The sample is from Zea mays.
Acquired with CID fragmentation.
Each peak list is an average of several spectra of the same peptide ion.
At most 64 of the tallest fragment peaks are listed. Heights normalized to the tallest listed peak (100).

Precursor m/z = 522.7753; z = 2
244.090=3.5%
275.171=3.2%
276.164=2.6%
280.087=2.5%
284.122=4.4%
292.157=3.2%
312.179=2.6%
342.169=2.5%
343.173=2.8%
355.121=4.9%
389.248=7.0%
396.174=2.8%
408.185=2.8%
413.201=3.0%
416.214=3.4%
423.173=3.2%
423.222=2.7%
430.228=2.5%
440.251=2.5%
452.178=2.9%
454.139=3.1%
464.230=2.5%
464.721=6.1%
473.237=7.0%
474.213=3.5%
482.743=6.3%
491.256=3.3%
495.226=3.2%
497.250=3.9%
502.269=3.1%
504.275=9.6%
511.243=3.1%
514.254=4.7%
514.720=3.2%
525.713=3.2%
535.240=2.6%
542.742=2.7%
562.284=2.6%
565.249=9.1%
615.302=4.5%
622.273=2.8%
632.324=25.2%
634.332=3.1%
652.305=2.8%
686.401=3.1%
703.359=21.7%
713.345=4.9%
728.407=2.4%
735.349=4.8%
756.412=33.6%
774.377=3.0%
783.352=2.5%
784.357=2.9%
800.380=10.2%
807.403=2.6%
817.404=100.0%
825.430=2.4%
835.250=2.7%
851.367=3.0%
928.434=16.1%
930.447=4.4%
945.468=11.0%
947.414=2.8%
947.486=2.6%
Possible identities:
- VQNAQDLTR (99%)
Molecular formula: C42H73N15O16
Theoretical neutral mass: 1043.5360 Da
Backbone bonds with an ion: 7 of 8
Order taken from the database: T8-R9
Fragment annotation: y2 (276.164) | y3 (389.248) | y4 (504.275) | y5 (632.324) | y6 (703.359) | y7 (817.404) | y8 (945.468) | y8^2+ (473.237) | b3 (342.169) | b4 (413.201) | y5-NH3 (615.302) | y6-H2O^2+ (343.173) | y7-NH3 (800.380) | y8-NH3 (928.434) | y8-H2O^2+ (464.230) | y8-NH3^2+ (464.721) | b4-NH3 (396.174) | p-NH3^2+ (514.254) | int. QD (244.090)